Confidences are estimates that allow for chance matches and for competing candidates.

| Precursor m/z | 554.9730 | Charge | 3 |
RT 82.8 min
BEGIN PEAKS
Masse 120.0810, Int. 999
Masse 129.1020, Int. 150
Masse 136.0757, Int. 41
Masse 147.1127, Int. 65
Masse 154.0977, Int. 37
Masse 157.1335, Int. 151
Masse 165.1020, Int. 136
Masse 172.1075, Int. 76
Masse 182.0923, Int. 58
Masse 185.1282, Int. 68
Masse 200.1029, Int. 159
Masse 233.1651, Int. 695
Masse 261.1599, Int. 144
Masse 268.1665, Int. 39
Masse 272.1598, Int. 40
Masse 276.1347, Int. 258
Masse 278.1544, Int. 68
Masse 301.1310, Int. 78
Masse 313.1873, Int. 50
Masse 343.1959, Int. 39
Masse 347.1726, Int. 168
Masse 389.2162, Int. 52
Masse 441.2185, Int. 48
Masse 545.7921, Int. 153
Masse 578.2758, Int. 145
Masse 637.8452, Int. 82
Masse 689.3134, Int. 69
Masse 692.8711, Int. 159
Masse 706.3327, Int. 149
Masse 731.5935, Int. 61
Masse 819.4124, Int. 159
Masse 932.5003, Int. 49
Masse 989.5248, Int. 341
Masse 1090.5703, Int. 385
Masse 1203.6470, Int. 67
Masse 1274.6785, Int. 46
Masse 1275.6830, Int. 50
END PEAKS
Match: IFQAITGLIQHYMK, near certain, 99%
PTMs: none; Monoisotopic mass: 1661.8963 Da; Matched intensity: 94%; Bond coverage: 12 of 13; From protein: Zinc finger protein 292 (Zfp292, Q9Z2U2); Location: 2159-2172; Taxon: Mus musculus; Neutral mass: 1661.897 Da
Peak labels: 120.0810 is immonium F, 233.1651 is a2+, 1090.5703 is y9+, 989.5248 is y8+, 276.1347 is internal FQ, 347.1726 is internal FQA, 692.8711 is y12-H2O++, 200.1029 is internal QA, 819.4124 is y6+, 545.7921 is y9++, 157.1335 is internal AI-CO, 129.1020 is y1-H2O+, 706.3327 is y5+, 578.2758 is y4+, 261.1599 is b2+, 637.8452 is y11++, 301.1310 is internal HY, 172.1075 is internal QA-CO, 689.3134 is y5-NH3+, 278.1544 is y2+, 185.1282 is internal AI, 1203.6470 is y10+, 147.1127 is y1+, 389.2162 is b3+, 313.1873 is internal QAI, 1275.6830 is y11+ isotope, 932.5003 is y7+, 441.2185 is y3+, 1274.6785 is y11+, 136.0757 is immonium Y, 272.1598 is internal ITG, 343.1959 is internal AITG

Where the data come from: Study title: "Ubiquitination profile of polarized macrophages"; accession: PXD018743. The sample under study is from Mus musculus. Sample details: material: macrophages; treatment: interleukin-4; extract: K-ε-GG ubiquitin remnant peptide enrichment. Cleavage enzyme: trypsin. Peptides were fragmented with HCD and the spectra were recorded on Q Exactive.